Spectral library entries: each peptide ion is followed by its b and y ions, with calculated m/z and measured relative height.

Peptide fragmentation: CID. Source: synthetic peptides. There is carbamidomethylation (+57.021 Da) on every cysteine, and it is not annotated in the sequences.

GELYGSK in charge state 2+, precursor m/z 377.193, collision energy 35
147.113, 1 "y1"
187.071, 37 "b2"
234.145, 2 "y2"
284.160, 3 "y5++"
291.166, 14 "y3"
300.155, 16 "b3"
348.682, 4 "y6++"
454.230, 36 "y4"
463.219, 5 "b4"
520.240, 1 "b5"
567.314, 100 "y5"
607.272, 1 "b6"
696.356, 1 "y6"

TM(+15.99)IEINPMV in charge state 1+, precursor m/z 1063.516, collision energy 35
346.180, 8 "y3"
362.174, 5 "b3"
460.222, 28 "y4"
491.217, 27 "b4"
573.307, 5 "y5"
604.301, 24 "b5"
702.349, 6 "y6"
718.344, 100 "b6"
815.397, 14 "b7"
815.433, 14 "y7"
946.437, 37 "b8"
962.469, 1 "y8"

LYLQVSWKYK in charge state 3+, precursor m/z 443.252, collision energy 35
147.113, 1 "y1"
277.155, 10 "b2"
310.176, 1 "y2"
312.679, 1 "y4++"
356.195, 1 "y5++"
390.239, 1 "b3"
405.729, 1 "y6++"
438.271, 1 "y3"
469.758, 5 "y7++"
509.790, 1 "b8++"
518.297, 1 "b4"
526.300, 100 "y8++"
591.321, 1 "b9++"
607.832, 29 "y9++"
617.366, 2 "b5"
624.350, 1 "y4"
704.398, 1 "b6"
711.382, 1 "y5"
810.451, 1 "y6"
938.509, 1 "y7"
1018.572, 1 "b8"

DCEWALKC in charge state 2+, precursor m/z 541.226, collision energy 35
179.048, 29 "y1"
246.136, 1 "y4++"
276.065, 17 "b2"
307.143, 58 "y2"
339.176, 1 "y5++"
403.697, 1 "y6++"
405.107, 20 "b3"
420.228, 23 "y3"
452.205, 2 "b7++"
483.712, 9 "y7++"
491.265, 38 "y4"
591.187, 16 "b4"
662.224, 30 "b5"
677.344, 40 "y5"
775.308, 100 "b6"
806.387, 36 "y6"
903.403, 28 "b7"
966.417, 1 "y7"

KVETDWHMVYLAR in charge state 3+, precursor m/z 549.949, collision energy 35
175.119, 2 "y1"
179.110, 1 "b3++"
180.124, 1 "y3++"
228.171, 1 "b2"
246.156, 1 "y2"
261.655, 1 "y4++"
287.148, 1 "b5++"
311.190, 1 "y5++"
357.213, 2 "b3"
359.240, 3 "y3"
376.710, 1 "y6++"
380.187, 1 "b6++"
445.239, 6 "y7++"
448.717, 16 "b7++"
458.261, 4 "b4"
514.237, 12 "b8++"
522.303, 18 "y4"
538.279, 100 "y8++"
563.771, 5 "b9++"
573.288, 36 "b5"
595.792, 2 "y9++"
621.372, 21 "y5"
645.303, 2 "b10++"
646.316, 9 "y10++"
701.845, 10 "b11++"
710.838, 26 "y11++"
737.363, 1 "b12++"
752.412, 27 "y6"
759.367, 4 "b6"
760.372, 42 "y12++"
889.471, 2 "y7"
896.426, 9 "b7"
1027.467, 1 "b8"
1075.551, 1 "y8"
1126.535, 1 "b9"
1190.578, 1 "y9"
1291.625, 1 "y10"

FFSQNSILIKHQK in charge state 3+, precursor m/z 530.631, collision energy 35
206.619, 1 "y3++"
275.171, 1 "y2"
295.144, 11 "b2"
327.208, 1 "y5++"
382.176, 1 "b3"
412.230, 3 "y3"
440.292, 1 "y7++"
510.235, 3 "b4"
540.830, 3 "y9++"
604.859, 4 "y10++"
624.278, 1 "b5"
648.375, 100 "y11++"
653.409, 1 "y5"
658.362, 2 "b11++"
711.310, 1 "b6"
721.909, 15 "y12++"
722.391, 15 "b12++"
766.493, 1 "y6"
824.394, 1 "b7"
879.577, 1 "y7"
937.478, 1 "b8"
966.609, 1 "y8"
1050.562, 1 "b9"
1080.652, 1 "y9"